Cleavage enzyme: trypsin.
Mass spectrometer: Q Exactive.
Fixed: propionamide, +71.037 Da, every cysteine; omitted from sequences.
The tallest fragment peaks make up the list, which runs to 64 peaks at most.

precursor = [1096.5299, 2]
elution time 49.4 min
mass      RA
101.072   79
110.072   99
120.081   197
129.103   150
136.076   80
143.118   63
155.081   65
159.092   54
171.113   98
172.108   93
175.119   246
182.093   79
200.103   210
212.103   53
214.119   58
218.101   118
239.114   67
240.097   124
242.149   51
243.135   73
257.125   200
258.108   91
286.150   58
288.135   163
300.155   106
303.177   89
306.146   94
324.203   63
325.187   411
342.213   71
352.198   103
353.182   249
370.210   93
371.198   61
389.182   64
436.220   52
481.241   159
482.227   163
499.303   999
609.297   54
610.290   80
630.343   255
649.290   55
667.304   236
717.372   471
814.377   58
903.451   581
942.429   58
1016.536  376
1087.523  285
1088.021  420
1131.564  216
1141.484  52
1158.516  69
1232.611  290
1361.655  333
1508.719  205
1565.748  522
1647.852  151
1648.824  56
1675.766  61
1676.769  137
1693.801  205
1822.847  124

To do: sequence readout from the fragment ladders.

A neutral mass of 2191.045 Da follows from the precursor at m/z 1096.5299 with charge 2+.

y series read C-terminus first; origin at water plus a proton (19.018):
y1 175.119: +156.101 = R
y2 303.177: +128.058 = Q
y4 499.303: +196.126 = a gap (could be P + V, in either order)
y5 630.343: +131.040 = M
y6 717.372: +87.029 = S
y7 903.451: +186.079 = W
y8 1016.536: +113.085 = L/I
y9 1131.564: +115.028 = D
y10 1232.611: +101.047 = T
y11 1361.655: +129.044 = E
y12 1508.719: +147.064 = F
y13 1565.748: +57.029 = G
y14 1693.801: +128.053 = Q
y15 1822.847: +129.046 = E
How far from the last y ion to MH+? 369.21 = residues left unassigned

From a start of one proton (1.007), the b ions read from the N-terminal end:
b2 200.103: +199.096 = a gap (could be A + Q, in either order)
b3 257.125: +57.022 = G
b4 370.210: +113.085 = L/I

Combined: <gap 199.096>GLEQGFETDLWSM<gap 196.126>QR. These steps give only the mass of each gap. Leu and Ile weigh the same, so both are written L.

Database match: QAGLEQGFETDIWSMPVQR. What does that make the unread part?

199.096: QA, 199.096 by calculation
196.126: PV, 196.121 by calculation
Its calculated mass is 2191.037 Da, and the precursor gives 2191.045.

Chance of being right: 0.99
Peak assignments: y4 499.303; y7 903.451; y13 1565.748; y6 717.372; precursor-NH3++ 1088.021; internal-PVQ 325.187; y8 1016.536; y11 1361.655; y10 1232.611; precursor-H2O++ 1087.523; y5 630.343; b4-NH3 353.182; y1 175.119; b7-NH3 667.304; y9 1131.564; b2 200.103; y12 1508.719; y14 1693.801; b3 257.125; F immonium 120.081; b5-NH3 482.227; b5-H2O 481.241; y14-NH3 1676.769; b3-NH3 240.097; y15 1822.847; internal-GLE 300.155; b4-H2O 352.198; internal-GL 171.113; b4 370.210; a2 172.108; internal-EQ 258.108; y2 303.177; b6-NH3 610.290; a1 101.072; b2-H2O 182.093; internal-LE 243.135; a4 342.213; b11-H2O 1158.516; b3-H2O 239.114; internal-GL-CO 143.118; b8-NH3 814.377; y2-NH3 286.150; b9-H2O 942.429; W immonium 159.092; b6-H2O 609.297; internal-AGL 242.149